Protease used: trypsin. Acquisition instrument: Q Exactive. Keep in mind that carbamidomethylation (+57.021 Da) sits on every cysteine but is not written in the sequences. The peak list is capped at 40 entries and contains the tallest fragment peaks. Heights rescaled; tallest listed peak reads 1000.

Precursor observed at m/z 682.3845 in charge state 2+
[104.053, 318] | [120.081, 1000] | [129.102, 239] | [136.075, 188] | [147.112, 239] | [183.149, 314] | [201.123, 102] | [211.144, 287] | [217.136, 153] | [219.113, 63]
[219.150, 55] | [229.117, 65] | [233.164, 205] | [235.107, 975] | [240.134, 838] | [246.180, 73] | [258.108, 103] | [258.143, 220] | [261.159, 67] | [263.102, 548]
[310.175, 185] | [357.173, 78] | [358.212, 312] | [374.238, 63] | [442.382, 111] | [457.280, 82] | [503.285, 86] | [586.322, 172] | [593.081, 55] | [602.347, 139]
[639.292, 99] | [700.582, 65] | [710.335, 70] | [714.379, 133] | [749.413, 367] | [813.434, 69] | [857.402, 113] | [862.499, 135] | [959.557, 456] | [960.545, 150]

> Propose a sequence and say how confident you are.
GSIFPLFVEQVK (firm, 99%)

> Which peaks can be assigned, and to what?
{"120.081": "F immonium", "129.102": "y(1)-H2O", "147.112": "y(1)", "183.149": "internal PL-CO", "201.123": "internal SI", "211.144": "internal PL", "229.117": "internal VE", "233.164": "internal IF-CO", "240.134": "b(3)-H2O", "246.180": "y(2)", "258.108": "internal EQ", "258.143": "b(3)", "261.159": "internal IF", "357.173": "internal VEQ", "358.212": "internal IFP", "374.238": "y(3)", "457.280": "internal PLFV", "503.285": "y(4)", "586.322": "internal PLFVE", "602.347": "y(5)", "714.379": "internal PLFVEQ", "749.413": "y(6)", "862.499": "y(7)", "959.557": "y(8)"}

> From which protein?
Polysaccharide biosynthesis protein CapD-like domain-containing protein (HMPREF9195_01927, A0AA87NP98, Treponema medium), residues 332 to 343.

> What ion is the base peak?
At m/z 120.081 the ion is F immonium, which denotes the immonium ion of phenylalanine.

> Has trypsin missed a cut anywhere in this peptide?
Missed sites: 0.

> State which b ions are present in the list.
b3.